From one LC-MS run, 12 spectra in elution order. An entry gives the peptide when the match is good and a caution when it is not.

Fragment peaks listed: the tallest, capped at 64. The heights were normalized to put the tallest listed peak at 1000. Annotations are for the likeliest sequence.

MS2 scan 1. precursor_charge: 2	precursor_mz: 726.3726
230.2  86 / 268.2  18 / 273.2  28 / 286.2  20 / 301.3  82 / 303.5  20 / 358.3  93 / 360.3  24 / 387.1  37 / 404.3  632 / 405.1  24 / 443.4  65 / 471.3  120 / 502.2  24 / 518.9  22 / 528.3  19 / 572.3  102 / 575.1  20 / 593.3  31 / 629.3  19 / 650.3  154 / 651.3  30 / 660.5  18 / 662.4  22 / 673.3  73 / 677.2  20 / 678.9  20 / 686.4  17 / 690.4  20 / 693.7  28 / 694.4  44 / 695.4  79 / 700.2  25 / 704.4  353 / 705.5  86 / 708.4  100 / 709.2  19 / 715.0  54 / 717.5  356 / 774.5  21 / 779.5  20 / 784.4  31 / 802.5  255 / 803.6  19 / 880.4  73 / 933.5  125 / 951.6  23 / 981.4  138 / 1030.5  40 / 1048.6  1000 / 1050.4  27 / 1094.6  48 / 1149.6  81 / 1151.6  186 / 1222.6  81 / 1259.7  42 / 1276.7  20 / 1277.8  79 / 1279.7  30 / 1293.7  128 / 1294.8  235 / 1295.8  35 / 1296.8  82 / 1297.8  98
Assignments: y3 +TQR at 404.3, y5 +MD at 650.3, y7 +TE at 880.4, y8 +T at 981.4, y9 +L at 1094.6, y10 +G at 1151.6, b1 +[TMT6plex]-A at 301.3, b2 +G at 358.3, b3 +L at 471.3, b4 +T at 572.3, b5 +T at 673.3, b6 +E at 802.5, b7 +M at 933.5, b8 +D at 1048.6, b9 +T at 1149.6, y2-NH3 at 286.2, y4-NH3 at 502.2, b8-H2O at 1030.5, b10-H2O at 1259.7, a1 at 273.2, a3 at 443.4, a6 at 774.5, precursor-H2O²⁺ at 717.5, y5 13C at 651.3, b6 13C at 803.6
Top candidate: [TMT6plex]-AGLTTEMDTQR
Estimated probability: 99%

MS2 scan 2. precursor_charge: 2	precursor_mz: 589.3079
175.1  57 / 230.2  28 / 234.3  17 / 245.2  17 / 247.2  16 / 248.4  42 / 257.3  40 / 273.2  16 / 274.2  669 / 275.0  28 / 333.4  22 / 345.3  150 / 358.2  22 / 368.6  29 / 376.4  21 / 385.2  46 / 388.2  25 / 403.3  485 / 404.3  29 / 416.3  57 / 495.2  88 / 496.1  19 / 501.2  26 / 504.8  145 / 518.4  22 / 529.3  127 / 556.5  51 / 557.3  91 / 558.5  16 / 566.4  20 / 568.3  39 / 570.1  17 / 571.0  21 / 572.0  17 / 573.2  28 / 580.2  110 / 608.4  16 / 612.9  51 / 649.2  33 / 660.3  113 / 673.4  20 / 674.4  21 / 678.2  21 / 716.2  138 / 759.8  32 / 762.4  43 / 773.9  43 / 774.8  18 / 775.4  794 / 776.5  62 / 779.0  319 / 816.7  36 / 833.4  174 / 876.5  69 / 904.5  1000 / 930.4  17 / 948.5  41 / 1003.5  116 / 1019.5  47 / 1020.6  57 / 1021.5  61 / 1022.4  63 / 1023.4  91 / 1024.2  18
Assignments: y1 +R at 175.1, y2 +V at 274.2, y3 +E at 403.3, y4 +D at 518.4, y5 +M at 649.2, y6 +L at 762.4, y7 +A at 833.4, b1 +[TMT6plex]-D at 345.3, b2 +A at 416.3, b3 +L at 529.3, b4 +M at 660.3, b5 +D at 775.4, b6 +E at 904.5, b7 +V at 1003.5, y2-NH3 at 257.3, y3-H2O at 385.2, a2 at 388.2, a6 at 876.5, precursor-H2O²⁺ at 580.2, y3 13C at 404.3, b5 13C at 776.5
Top candidate: [TMT6plex]-DALMDEVR
Estimated probability: 99%

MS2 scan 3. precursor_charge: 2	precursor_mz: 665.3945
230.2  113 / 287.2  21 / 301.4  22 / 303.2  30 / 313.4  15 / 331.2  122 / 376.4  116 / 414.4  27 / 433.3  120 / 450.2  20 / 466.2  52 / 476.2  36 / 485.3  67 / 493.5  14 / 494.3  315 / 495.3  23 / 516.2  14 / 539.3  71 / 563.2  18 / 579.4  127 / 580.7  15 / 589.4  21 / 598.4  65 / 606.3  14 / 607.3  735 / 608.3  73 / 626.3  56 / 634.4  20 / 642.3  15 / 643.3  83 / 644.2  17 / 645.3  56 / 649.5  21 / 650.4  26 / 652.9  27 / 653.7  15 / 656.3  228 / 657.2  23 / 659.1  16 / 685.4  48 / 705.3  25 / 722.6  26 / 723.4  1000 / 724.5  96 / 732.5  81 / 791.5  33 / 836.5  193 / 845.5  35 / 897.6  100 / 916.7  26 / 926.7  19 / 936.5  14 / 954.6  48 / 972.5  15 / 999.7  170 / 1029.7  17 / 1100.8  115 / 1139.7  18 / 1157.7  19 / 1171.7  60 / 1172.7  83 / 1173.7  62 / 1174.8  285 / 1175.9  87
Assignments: y1 +K[TMT6plex] at 376.4, y2 +Y at 539.3, y3 +S at 626.3, y4 +P at 723.4, y5 +L at 836.5, y6 +Y at 999.7, b1 +[TMT6plex]-T at 331.2, b2 +Y at 494.3, b3 +L at 607.3, b5 +PS at 791.5, b6 +Y at 954.6, b2-H2O at 476.2, b3-H2O at 589.4, b6-H2O at 936.5, a1 at 303.2, a2 at 466.2, a3 at 579.4, precursor-H2O²⁺ at 656.3, b2 13C at 495.3, y4 13C at 724.5
Top candidate: [TMT6plex]-TYLPSYK[TMT6plex]
Estimated probability: 99%

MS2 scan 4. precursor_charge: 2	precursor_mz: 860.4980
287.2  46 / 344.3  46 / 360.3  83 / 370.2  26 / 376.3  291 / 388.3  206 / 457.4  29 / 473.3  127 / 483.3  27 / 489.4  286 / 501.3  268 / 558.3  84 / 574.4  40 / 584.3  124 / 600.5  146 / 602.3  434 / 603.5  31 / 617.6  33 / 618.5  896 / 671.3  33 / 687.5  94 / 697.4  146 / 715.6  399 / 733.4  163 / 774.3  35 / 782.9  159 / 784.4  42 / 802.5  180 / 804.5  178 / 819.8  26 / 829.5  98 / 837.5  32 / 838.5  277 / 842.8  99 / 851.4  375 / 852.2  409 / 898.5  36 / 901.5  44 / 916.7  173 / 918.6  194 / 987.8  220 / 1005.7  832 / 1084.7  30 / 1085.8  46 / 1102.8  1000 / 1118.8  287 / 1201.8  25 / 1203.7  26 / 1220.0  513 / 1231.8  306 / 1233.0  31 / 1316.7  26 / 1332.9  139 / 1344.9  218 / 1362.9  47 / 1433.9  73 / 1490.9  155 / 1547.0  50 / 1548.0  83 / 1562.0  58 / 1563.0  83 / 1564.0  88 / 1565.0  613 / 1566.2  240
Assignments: y1 +K[TMT6plex] at 376.3, y2 +L at 489.4, y3 +E at 618.5, y4 +D at 733.4, y5 +A at 804.5, y6 +N at 918.6, y7 +S at 1005.7, y8 +I at 1118.8, y9 +T at 1220.0, y10 +I at 1332.9, y11 +T at 1433.9, b1 +[TMT6plex]-G at 287.2, b2 +T at 388.3, b3 +I at 501.3, b4 +T at 602.3, b5 +I at 715.6, b6 +S at 802.5, b7 +N at 916.7, b8 +A at 987.8, b9 +D at 1102.8, b10 +E at 1231.8, b11 +L at 1344.9, y3-H2O at 600.5, y6-NH3 at 901.5, y9-H2O at 1201.8, b2-H2O at 370.2, b3-H2O at 483.3, b4-H2O at 584.3, b5-H2O at 697.4, b6-H2O at 784.4, b7-H2O at 898.5, b9-H2O at 1084.7, b9-NH3 at 1085.8, a2 at 360.3, a3 at 473.3, a4 at 574.4, a5 at 687.5, a10 at 1203.7, a11 at 1316.7, precursor-H2O²⁺ at 851.4, b4 13C at 603.5, b10 13C at 1233.0
Top candidate: [TMT6plex]-GTITISNADELK[TMT6plex]
Estimated probability: 99%

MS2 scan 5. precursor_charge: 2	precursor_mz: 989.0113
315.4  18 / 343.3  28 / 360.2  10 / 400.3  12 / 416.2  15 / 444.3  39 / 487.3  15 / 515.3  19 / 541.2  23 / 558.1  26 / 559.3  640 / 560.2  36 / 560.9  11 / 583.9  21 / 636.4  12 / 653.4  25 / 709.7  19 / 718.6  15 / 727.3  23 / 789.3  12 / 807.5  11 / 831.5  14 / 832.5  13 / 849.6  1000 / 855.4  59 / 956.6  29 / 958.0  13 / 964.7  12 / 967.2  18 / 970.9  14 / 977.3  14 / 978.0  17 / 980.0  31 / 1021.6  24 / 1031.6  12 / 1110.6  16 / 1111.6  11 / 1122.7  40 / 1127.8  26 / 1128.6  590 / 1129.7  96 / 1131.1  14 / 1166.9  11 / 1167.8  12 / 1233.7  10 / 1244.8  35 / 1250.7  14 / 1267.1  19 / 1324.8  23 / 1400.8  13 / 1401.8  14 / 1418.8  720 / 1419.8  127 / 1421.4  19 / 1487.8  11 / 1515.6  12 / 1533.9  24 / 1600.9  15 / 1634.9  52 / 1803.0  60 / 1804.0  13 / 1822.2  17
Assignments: y5 at 653.4, y7 +PV at 849.6, y9 +GD at 1021.6, y10 +T at 1122.7, y13 +PAQ at 1418.8, y14 +D at 1533.9, y15 +T at 1634.9, b1 +[TMT6plex]-L at 343.3, b2 +T at 444.3, b3 +D at 559.3, b6 +PAQ at 855.4, b7 +T at 956.6, b9 +GD at 1128.6, b11 +PV at 1324.8, b13 +YL at 1600.9, b15 +SD at 1803.0, precursor-H2O²⁺ at 980.0, b3 13C at 560.2, b9 13C at 1129.7, y13 13C at 1419.8, b15 13C at 1804.0
Top candidate: [TMT6plex]-LTDPAQTGDPVYLSDR
Estimated probability: 99%

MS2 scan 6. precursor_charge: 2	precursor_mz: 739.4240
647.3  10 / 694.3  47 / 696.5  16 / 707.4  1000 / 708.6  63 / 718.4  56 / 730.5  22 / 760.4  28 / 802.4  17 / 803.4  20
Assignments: y6 at 718.4, b6 at 760.4, precursor-H2O²⁺ at 730.5
Top candidate: [TMT6plex]-AAGM[Oxidation]AIPVFSIR
Estimated probability: 60%
Runners-up: anything else 40%

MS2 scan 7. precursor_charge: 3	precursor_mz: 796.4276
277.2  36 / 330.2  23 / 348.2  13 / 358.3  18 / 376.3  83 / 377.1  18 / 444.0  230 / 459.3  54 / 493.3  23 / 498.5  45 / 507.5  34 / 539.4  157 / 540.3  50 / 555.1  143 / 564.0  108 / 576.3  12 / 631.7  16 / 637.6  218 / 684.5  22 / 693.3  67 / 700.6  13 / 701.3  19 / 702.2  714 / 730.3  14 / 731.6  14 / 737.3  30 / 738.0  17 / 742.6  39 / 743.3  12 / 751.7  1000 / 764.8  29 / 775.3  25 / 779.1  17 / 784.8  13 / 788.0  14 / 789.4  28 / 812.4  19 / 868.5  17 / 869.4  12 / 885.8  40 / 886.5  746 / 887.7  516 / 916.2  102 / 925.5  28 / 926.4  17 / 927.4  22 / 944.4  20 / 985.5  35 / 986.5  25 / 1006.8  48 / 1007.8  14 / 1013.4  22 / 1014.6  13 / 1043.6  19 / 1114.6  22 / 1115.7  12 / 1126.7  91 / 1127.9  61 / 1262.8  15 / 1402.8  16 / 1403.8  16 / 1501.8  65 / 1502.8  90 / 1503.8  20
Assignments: y1 +K[TMT6plex] at 376.3, y2 +Y at 539.4, y4 +SY at 789.4, y5 +P at 886.5, y5²⁺ at 444.0, y6²⁺ +V at 493.3, y7 +E at 1114.6, b2 +[TMT6plex]-QT at 459.3, b7 at 1013.4, b8 +L at 1126.7, b8²⁺ at 564.0, b9²⁺ +F at 637.6, b10 +E at 1402.8, b10²⁺ at 702.2, b11 +V at 1501.8, b11²⁺ at 751.7, b8-H2O²⁺ at 555.1, b11-H2O²⁺ at 742.6, a1 at 330.2, b14-H2O²⁺ or y13²⁺ at 916.2, y1 13C at 377.1, y2 13C at 540.3, y5 13C at 887.7, b7 13C at 1014.6, y7 13C at 1115.7, b10 13C at 1403.8
Top candidate: [TMT6plex]-QTPQQNSLFEVPSYYK[TMT6plex]
Estimated probability: 99%

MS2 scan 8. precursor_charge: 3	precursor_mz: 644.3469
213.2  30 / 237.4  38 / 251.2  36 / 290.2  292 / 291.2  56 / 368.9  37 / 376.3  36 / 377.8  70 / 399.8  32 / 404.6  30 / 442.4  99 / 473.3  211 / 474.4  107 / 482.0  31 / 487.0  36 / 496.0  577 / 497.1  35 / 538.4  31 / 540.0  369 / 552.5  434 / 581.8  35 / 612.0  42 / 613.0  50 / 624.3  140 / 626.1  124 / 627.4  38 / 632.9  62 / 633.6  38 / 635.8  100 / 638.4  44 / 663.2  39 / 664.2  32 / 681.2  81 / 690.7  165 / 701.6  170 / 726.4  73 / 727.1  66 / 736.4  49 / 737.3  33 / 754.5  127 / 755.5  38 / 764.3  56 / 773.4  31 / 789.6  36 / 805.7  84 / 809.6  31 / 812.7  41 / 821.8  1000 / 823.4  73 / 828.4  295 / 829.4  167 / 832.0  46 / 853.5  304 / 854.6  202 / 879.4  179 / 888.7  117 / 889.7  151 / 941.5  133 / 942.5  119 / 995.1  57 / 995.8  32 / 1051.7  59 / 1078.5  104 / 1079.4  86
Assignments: y2 +DR at 290.2, y5 +EFD at 681.2, y6 +F at 828.4, y7 +L at 941.5, y8 +H at 1078.5, y8²⁺ at 540.0, b2 +[TMT6plex]-LV at 442.4, b5 +PNT at 754.5, b6 +V at 853.5, b7²⁺ +H at 496.0, b8²⁺ +L at 552.5, b9²⁺ +F at 626.1, b10²⁺ +E at 690.7, b12²⁺ +FD at 821.8, b13²⁺ +D at 879.4, y5-H2O at 663.2, b5 13C at 755.5, y6 13C at 829.4, b6 13C at 854.6, y8 13C at 1079.4
Top candidate: [TMT6plex]-LVPNTVHLFEFDDR
Estimated probability: 99%

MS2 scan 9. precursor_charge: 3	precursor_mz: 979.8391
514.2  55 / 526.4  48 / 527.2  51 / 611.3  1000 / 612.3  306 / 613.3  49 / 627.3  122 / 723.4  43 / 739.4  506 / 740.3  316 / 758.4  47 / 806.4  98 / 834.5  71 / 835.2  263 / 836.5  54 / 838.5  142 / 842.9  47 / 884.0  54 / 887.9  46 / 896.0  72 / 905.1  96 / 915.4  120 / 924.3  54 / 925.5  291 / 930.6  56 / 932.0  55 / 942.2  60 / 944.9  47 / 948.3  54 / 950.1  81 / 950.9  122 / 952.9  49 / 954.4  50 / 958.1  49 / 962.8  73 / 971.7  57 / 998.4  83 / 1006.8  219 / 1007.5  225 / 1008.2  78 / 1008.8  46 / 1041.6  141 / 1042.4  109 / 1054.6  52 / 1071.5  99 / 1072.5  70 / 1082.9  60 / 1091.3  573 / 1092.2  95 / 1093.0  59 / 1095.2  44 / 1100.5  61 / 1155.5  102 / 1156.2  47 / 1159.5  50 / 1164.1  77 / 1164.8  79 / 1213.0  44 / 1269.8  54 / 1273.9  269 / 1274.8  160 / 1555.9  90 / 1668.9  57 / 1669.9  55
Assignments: y4 at 514.2, y5 +P at 611.3, y6 +Q at 739.4, y7 +V at 838.5, y8 +S at 925.5, y11 +C[Carbamidomethyl]AL at 1269.8, y21²⁺ at 1156.2, b4 at 526.4, b5 +T at 627.3, b8 +PAE at 924.3, b9 +F at 1071.5, b14 at 1555.9, b15 +L at 1668.9, b15²⁺ at 835.2, b16²⁺ +C[Carbamidomethyl] at 915.4, b17²⁺ +A at 950.9, b18²⁺ +L at 1006.8, b21²⁺ +SVQ at 1164.1, b19-H2O²⁺ at 1041.6, b20-H2O²⁺ at 1091.3, y5 13C at 612.3, y6 13C at 740.3, b9 13C at 1072.5, b15 13C at 1669.9
Top candidate: [TMT6plex]-AGPATPAEFSDPANLC[Carbamidomethyl]ALSVQPPELR
Estimated probability: 99%

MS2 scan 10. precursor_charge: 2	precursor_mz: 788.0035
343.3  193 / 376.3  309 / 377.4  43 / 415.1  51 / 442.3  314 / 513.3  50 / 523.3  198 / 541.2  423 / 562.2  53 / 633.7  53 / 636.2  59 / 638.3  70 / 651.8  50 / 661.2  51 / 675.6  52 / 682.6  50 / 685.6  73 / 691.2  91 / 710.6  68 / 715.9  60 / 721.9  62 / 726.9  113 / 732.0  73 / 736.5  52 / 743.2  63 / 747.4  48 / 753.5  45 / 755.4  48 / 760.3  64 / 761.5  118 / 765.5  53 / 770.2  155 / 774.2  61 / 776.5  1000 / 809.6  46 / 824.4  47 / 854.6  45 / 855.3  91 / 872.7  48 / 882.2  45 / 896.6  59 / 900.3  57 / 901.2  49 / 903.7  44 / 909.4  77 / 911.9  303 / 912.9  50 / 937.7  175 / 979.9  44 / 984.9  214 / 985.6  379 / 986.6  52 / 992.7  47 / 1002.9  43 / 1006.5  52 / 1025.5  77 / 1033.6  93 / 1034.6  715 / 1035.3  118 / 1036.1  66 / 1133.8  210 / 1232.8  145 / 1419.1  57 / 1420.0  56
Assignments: y7²⁺ at 376.3, y9 +PW at 1034.6, y10 +V at 1133.8, y11 +V at 1232.8, b1 +[TMT6plex]-L at 343.3, b2 +V at 442.3, b5 +VPW at 824.4, a3 at 513.3, b3-H2O or y5-H2O at 523.3, y5 or b3 at 541.2, b6 or y8 at 937.7
Top candidate: [TMT6plex]-LVVPWLPAVVPR
Estimated probability: 99%

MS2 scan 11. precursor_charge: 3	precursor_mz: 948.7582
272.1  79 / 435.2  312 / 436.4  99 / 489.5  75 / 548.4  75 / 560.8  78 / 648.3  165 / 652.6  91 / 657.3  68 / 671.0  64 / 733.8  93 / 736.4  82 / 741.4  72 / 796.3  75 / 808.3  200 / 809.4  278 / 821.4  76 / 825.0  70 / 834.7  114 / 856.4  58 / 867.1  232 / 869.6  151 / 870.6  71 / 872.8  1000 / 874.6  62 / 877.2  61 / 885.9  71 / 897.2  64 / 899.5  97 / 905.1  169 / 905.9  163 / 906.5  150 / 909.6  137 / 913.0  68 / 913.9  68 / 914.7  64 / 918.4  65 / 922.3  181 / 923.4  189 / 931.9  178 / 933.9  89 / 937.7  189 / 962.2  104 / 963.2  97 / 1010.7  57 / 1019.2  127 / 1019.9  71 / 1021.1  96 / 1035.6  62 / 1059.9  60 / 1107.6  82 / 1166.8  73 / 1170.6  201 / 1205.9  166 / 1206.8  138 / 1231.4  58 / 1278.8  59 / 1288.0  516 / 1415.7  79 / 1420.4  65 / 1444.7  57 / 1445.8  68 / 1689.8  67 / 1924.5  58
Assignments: y2 +PR at 272.1, y3 +Y at 435.2, y4 +L at 548.4, y6 +PY at 808.3, y7 +N at 922.3, y8 +L at 1035.6, b10 at 1444.7, b11²⁺ +F at 796.3, b12²⁺ +M[Oxidation] at 869.6, b13²⁺ +A at 905.1, b14²⁺ +L at 962.2, b15²⁺ +N at 1019.2, b18²⁺ +PYL at 1205.9
Top candidate: [TMT6plex]-IC[Carbamidomethyl]DMC[Carbamidomethyl]EMSGMFM[Oxidation]ALNPYLYPR
Estimated probability: 85%
Runners-up: anything else 15%

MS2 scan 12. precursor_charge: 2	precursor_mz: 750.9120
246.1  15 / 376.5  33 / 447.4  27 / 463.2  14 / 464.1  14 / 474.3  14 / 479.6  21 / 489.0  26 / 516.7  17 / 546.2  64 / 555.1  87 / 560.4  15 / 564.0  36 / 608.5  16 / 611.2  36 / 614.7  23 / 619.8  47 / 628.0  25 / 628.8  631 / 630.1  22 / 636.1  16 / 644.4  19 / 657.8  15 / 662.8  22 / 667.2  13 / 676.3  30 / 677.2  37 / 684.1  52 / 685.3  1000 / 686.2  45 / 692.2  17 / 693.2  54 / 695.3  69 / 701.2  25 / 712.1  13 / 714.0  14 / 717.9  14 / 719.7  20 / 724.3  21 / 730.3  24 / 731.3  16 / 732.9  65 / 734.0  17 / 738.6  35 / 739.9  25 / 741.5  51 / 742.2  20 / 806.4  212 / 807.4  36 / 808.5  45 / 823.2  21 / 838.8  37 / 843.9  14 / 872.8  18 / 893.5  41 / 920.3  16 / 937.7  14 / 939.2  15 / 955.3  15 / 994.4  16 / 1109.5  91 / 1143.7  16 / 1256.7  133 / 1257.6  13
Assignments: y6 at 695.3, y7 +L at 808.5, b3 +[TMT6plex]-QST at 546.2, b4 +F at 693.2, b5 +L at 806.4, b6 +S at 893.5, b7 +T at 994.4, b8 +D at 1109.5, b9 +F at 1256.7, y6-H2O at 677.2, b4-NH3 at 676.3, b5 13C at 807.4, b9 13C at 1257.6
Top candidate: [TMT6plex]-QSTFLSTDFLL
Estimated probability: 99%

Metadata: In terms of species, the sample is from Paratrimastix pyriformis. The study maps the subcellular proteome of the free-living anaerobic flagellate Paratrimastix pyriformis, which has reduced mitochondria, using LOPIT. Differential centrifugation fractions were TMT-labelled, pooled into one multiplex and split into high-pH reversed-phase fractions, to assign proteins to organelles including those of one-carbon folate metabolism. Enzyme used for proteolysis: trypsin. Which instrument and fragmentation? Orbitrap Fusion and CID. Expect fragment mass errors of up to 0.5 m/z.